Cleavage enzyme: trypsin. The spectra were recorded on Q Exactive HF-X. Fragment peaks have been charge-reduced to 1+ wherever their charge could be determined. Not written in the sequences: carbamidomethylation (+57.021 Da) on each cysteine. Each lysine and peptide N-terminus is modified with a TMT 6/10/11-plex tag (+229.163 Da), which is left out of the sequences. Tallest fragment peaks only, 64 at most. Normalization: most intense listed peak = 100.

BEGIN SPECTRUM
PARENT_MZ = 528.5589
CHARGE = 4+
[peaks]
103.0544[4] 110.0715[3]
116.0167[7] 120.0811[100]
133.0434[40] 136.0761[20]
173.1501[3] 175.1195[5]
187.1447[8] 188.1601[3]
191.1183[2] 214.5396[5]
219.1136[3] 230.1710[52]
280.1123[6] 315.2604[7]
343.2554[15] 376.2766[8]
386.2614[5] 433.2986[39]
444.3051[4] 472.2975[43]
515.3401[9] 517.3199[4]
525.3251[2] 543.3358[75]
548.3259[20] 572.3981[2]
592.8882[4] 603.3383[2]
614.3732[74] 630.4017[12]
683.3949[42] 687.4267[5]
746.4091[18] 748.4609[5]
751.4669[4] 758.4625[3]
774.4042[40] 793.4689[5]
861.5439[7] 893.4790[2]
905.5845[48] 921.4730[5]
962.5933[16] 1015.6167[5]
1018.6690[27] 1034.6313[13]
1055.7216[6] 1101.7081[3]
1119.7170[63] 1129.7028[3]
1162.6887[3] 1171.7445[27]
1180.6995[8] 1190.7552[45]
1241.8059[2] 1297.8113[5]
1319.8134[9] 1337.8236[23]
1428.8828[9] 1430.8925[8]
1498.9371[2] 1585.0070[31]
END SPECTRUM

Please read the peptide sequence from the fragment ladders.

Precursor m/z 528.5589 at 4+ works out to 2110.206 Da neutral mass.

y series, read from the C-terminus, starting from water plus a proton (19.018):
y1 376.2766: +357.2588 = K(+229.16)
y2 433.2986: +57.0220 = G
y3 548.3259: +115.0273 = D
y4 905.5845: +357.2586 = K(+229.16)
y5 1018.6690: +113.0845 = L/I
y6 1119.7170: +101.0480 = T
y7 1190.7552: +71.0382 = A
y8 1337.8236: +147.0684 = F
From the final y ion to the full peptide (MH+): 773.39 = an open gap

b series, N-terminal end first, starting from the mass of a proton (1.007):
b1 343.2554: +342.2481 = L/I with the terminal +229.16
b2 472.2975: +129.0421 = E
b3 543.3358: +71.0383 = A
b4 614.3732: +71.0374 = A
b5 774.4042: +160.0310 = C(+57.02)
b6 921.4730: +147.0688 = F

Matched to IEAACFATIKDGK, 2110.206 Da calc. The masses do not tell L from I, so that choice is not read from the ladders.

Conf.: near certain, 99%
Matched peaks: 120.08 F immonium, 133.04 C(cam) immonium, 191.12 internal-FA-CO, 219.11 internal-FA, 230.17 intact tag, 315.26 a1, 343.26 b1, 376.28 y1, 433.30 y2, 444.31 a2, 472.30 b2, 515.34 a3, 525.33 b3-H2O, 543.34 b3, 548.33 y3, 572.40 internal-TIK, 614.37 b4, 687.43 internal-TIKD, 746.41 a5, 774.40 b5, 893.48 a6, 905.58 y4, 921.47 b6, 1018.67 y5, 1101.71 y6-H2O, 1119.72 y6, 1190.76 y7, 1319.81 y8-H2O, 1337.82 y8